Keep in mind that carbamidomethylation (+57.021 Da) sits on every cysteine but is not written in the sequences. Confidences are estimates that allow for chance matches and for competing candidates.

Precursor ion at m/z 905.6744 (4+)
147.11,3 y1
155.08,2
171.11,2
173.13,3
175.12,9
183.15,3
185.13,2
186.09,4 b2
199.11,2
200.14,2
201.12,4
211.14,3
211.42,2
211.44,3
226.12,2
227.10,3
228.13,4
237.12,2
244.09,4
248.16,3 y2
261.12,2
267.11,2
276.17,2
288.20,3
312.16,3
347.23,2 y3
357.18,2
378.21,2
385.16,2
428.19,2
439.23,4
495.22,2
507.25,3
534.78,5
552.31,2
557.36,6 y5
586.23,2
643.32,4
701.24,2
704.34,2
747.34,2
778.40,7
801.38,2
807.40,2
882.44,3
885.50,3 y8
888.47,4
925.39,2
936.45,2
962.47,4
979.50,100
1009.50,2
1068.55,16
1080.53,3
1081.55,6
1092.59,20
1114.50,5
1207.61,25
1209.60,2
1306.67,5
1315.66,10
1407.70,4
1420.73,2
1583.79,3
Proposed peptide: ANFSLPEKCDYMDEVTYGELDKEEAQPIVTK
Certainty: toss-up, 60%

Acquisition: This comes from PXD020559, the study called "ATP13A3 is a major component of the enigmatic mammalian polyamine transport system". The specimen is from Cricetulus griseus. Sample conditions: strain: CHO cells; material: cells; extract: membrane fraction. Proteolytic enzyme: trypsin. Instrument: Q Exactive HF. Note that fragments of known charge are reported as if singly charged.